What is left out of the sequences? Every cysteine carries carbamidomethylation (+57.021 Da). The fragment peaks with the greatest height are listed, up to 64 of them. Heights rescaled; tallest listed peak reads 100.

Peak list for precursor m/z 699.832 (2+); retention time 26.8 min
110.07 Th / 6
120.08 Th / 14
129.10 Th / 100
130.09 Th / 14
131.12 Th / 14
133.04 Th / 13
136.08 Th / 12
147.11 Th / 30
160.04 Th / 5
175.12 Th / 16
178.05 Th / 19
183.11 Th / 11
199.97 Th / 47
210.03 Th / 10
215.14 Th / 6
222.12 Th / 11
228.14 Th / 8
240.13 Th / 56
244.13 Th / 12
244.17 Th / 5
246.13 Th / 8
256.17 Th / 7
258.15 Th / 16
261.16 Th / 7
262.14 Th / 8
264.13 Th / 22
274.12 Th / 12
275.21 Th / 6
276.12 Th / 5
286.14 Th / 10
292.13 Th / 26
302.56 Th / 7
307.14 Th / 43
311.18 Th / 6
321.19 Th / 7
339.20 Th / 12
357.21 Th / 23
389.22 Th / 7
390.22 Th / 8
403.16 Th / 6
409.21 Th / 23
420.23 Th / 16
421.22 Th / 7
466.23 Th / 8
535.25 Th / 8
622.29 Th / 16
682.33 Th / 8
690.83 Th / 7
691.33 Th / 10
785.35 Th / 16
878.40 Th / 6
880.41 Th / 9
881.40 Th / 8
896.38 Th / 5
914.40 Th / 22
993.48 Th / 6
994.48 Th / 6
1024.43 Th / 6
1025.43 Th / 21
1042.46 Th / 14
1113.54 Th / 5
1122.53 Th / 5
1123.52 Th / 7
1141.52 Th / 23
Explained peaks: 147.11 is y1 +K, 307.14 is y2 +C, 420.23 is y3 +I, 535.25 is y4 +D, 622.29 is y5 +S, 785.35 is y6 +Y, 914.40 is y7 +E, 1141.52 is y9 +VQ, 258.15 is b2 +EK, 357.21 is b3 +V, 129.10 is y1-H2O, 130.09 is y1-NH3, 896.38 is y7-H2O, 1024.43 is y8-H2O, 1025.43 is y8-NH3, 1123.52 is y9-H2O, 240.13 is b2-H2O, 339.20 is b3-H2O, 690.83 is p-H2O++, 228.14 is internal VQ, 246.13 is internal IC-CO, 274.12 is internal IC, 133.04 is C(cam) immonium, 136.08 is Y immonium, 691.33 is p-H2O++ 13C
Candidate peptides: {"EKVQEYSDICK": 0.99}
Mods: only the fixed ones; Share of listed intensity explained: 55%; Bond coverage: 9 of 10; Protein match: 12 kDa hemolymph protein e (Q7YWD4); Precursor neutral mass: 1397.649 Da; Order not fixed by the main ion series: E1-K2

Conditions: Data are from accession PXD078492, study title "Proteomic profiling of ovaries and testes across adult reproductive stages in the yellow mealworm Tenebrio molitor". Biological source: Tenebrio molitor. Experimental condition: material: ovary; time: 1 days post-eclosion. The digesting enzyme was trypsin. Run on Q Exactive HF, fragmented with HCD.